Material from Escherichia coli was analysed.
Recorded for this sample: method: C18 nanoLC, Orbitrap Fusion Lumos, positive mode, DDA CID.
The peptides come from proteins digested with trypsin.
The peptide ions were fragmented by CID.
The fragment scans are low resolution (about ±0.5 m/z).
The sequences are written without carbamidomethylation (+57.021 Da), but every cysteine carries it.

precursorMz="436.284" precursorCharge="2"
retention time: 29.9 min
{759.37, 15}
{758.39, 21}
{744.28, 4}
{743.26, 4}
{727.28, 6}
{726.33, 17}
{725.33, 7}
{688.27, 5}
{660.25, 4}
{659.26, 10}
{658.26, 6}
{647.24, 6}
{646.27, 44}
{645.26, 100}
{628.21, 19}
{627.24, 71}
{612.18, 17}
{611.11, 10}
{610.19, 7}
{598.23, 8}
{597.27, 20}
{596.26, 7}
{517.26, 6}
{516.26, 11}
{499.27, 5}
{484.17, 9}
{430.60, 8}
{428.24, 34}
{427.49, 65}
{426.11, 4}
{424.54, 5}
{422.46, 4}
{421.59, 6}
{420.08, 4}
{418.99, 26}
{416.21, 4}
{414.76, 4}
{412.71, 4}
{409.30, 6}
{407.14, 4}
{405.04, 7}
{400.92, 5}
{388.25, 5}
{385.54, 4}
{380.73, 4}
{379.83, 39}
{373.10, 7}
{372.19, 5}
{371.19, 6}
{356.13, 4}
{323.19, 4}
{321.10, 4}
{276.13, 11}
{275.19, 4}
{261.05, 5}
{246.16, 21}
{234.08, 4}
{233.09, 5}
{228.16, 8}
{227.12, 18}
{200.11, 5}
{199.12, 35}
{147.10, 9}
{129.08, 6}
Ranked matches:
1. ILEQLKK, 99%
Formula: C40H74N10O11; Calculated mass: 870.5539 Da; Intensity explained: 52%; Cleavages seen: 6 of 6; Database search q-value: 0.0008; Protein: Uncharacterized sulfatase YdeN (ydeN, P77318)
Fragment ions: 147.10 [y1], 199.12 [a2], 227.12 [b2], 275.19 [y2], 356.13 [b3], 379.83 [y6++], 388.25 [y3], 427.49 [precursor-H2O++], 428.24 [precursor-NH3++], 484.17 [b4], 499.27 [y4-NH3], 516.26 [y4], 597.27 [b5], 598.23 [b5 M+1], 645.26 [y5], 646.27 [y5 M+1], 725.33 [b6], 758.39 [y6]